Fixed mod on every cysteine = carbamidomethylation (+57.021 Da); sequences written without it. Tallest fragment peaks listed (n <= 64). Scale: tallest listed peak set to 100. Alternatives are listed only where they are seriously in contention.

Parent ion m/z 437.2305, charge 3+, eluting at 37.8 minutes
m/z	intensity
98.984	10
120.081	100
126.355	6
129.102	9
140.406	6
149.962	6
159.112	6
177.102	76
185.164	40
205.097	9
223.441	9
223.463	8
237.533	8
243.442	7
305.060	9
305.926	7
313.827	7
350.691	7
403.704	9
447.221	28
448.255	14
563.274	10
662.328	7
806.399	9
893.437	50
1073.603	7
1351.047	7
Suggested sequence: GFIVSDKDFGPK
Reliability: 0.90
Mods: none
Molecular formula: C61H92N14O18
Calculated monoisotopic mass: 1308.6714 Da
Precursor mass error: -1.3 ppm
Cleavages seen: 5 of 11
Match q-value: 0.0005
Organism: Sordaria macrospora
Neutral mass: 1308.670 Da
Order taken from the database: G1-F2, I3-V4, D6-K7, F9-K12
Fragment ions: imm(F) = 120.08; y1-H2O = 129.10; a2 = 177.10; b2 = 205.10; y7²⁺ = 403.70; y8²⁺ = 447.22; y4 = 448.26; y5 = 563.27; y7 = 806.40; y8 = 893.44

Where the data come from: Biological source: Sordaria macrospora. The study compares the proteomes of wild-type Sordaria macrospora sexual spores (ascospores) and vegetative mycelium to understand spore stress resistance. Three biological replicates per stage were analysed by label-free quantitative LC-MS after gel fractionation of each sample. Enzyme used for proteolysis: trypsin. Fragmentation was carried out by HCD, with Q Exactive HF as the instrument.